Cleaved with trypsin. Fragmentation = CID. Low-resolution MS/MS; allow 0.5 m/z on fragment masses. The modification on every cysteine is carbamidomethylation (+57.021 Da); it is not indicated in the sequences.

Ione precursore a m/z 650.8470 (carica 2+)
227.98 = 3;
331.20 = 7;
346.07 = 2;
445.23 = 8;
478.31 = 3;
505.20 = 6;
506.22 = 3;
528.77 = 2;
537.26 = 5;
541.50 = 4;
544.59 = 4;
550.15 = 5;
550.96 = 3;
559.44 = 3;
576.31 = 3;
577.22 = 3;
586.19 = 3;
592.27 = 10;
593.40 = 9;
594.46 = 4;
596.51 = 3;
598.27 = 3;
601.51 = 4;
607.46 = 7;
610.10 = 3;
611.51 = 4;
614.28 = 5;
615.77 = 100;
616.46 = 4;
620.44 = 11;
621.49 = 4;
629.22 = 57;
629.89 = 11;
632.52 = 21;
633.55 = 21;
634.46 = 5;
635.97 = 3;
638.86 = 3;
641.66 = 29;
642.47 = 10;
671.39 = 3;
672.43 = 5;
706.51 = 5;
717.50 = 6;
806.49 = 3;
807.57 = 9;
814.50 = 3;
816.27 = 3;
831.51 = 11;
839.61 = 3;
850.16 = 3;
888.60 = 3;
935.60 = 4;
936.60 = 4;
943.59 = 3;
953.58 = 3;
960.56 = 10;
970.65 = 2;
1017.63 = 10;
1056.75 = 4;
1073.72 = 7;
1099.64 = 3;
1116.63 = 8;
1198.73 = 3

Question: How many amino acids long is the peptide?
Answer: 11 residues long.

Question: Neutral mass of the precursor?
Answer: Subtract 1.00728 from the m/z and multiply the result by 2: 1299.679 Da.

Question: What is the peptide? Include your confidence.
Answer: LNLENTK[+43.0058]NPSK
Certainty: good, 90%
Competing matches: none

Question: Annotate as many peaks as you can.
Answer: [(331.20, "y3"), (445.23, "y4"), (616.46, "y5"), (641.66, "prec-H2O²⁺"), (717.50, "y6"), (814.50, "y7-NH3"), (831.51, "y7"), (839.61, "b7-NH3"), (943.59, "y8-NH3"), (953.58, "b8-NH3"), (960.56, "y8"), (970.65, "b8"), (1073.72, "y9")]

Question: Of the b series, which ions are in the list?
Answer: b8.